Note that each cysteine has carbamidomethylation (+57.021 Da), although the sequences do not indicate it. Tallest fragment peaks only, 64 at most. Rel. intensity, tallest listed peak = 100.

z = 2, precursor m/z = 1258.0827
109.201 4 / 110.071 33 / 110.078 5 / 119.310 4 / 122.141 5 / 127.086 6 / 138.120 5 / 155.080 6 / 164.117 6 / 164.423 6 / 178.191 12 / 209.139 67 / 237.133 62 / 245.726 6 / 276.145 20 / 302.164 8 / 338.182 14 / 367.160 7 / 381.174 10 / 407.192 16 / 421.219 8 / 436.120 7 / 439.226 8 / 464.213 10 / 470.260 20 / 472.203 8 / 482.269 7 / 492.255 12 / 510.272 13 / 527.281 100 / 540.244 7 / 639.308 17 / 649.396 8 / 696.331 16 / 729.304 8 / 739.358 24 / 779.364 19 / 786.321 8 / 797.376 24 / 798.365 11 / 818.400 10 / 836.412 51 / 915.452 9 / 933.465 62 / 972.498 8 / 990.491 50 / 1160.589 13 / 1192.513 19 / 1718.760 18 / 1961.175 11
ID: HVTTAEGTPGTTDQEGPPPDGPPEK, 99%
Formula: C106H163N29O42
Calculated monoisotopic mass: 2514.1510 Da
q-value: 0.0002
Observed mass: 2514.151 Da
Annotated peaks: imm(H) = 110.07; internal PG-CO = 127.09; internal PG = 155.08; a2 = 209.14; b2 = 237.13; b3 = 338.18; internal PPDG = 367.16; internal EGPP = 381.17; internal PPPD = 407.19; b4-H2O = 421.22; b4 = 439.23; internal PPPDG = 464.21; y4 = 470.26; internal PGTTD = 472.20; a5 = 482.27; b5-H2O = 492.26; b5 = 510.27; y5 = 527.28; b6 = 639.31; b7 = 696.33; y7 = 739.36; b8-H2O = 779.36; b8 = 797.38; y8-H2O = 818.40; y8 = 836.41; y9-H2O = 915.45; y9 = 933.47; y10 = 990.49; y17 = 1718.76

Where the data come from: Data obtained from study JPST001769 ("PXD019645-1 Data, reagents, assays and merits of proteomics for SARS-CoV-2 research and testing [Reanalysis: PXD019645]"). For digestion, trypsin was used. Recorded on Orbitrap Fusion Lumos.